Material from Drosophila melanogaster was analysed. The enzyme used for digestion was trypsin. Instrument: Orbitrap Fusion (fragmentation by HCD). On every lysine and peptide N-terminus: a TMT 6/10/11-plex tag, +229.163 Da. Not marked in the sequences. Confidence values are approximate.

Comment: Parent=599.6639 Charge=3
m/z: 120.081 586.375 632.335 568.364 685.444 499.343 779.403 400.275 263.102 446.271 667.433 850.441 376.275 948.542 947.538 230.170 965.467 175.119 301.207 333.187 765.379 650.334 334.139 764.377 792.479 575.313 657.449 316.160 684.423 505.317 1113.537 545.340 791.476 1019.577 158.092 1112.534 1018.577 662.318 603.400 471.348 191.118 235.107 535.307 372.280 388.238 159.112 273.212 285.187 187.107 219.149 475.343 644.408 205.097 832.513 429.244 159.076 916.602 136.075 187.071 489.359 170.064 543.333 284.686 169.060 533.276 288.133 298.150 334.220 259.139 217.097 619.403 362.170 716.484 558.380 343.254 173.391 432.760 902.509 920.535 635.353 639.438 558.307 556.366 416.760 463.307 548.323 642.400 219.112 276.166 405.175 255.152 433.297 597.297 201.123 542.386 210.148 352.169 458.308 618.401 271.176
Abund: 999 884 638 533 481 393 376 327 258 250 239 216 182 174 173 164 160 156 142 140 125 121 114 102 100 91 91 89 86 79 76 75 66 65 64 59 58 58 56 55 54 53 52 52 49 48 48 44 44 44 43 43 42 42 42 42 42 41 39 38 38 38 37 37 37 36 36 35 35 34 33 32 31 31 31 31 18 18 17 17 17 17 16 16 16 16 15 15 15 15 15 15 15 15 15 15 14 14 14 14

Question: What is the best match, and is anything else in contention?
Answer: AVVSVFDAFGEIGTR
P(correct): 99%
Alternative assignments: none

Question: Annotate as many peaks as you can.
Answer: 120.081 immonium F, 158.092 y1-NH3, 159.076 internal GT, 159.112 internal VS-CO, 175.119 y1, 187.071 internal DA, 187.107 internal VS, 191.118 internal AF-CO, 205.097 internal FG, 219.112 internal AF, 230.170 cleaved tag, 235.107 internal FD-CO, 259.139 y2-NH3, 263.102 internal FD, 273.212 a1, 276.166 y2, 301.207 b1, 316.160 y3-NH3, 333.187 y3, 334.139 internal FDA, 362.170 internal VFD, 372.280 a2, 400.275 b2, 405.175 internal AFGE, 429.244 y4-NH3, 446.271 y4, 471.348 a3, 499.343 b3, 558.380 a4, 568.364 b4-H2O, 575.313 y5, 586.375 b4, 597.297 y11-H2O++, 632.335 y6, 657.449 a5, 667.433 b5-H2O, 685.444 b5, 779.403 y7, 832.513 b6, 850.441 y8, 947.538 b7, 948.542 b7 13C, 965.467 y9, 1018.577 b8, 1019.577 b8 13C, 1112.534 y10, 1113.537 y10 13C

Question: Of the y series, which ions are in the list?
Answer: y1, y2, y3, y4, y5, y6, y7, y8, y9 and y10.

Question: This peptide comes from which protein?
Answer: Epidermal growth factor receptor pathway substrate clone 15, isoform A (Eps-15, Q9W111), residues 952 to 966.

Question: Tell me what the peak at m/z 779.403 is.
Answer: m/z 779.403: y7, the last 7 residues (FGEIGTR), charge 1+.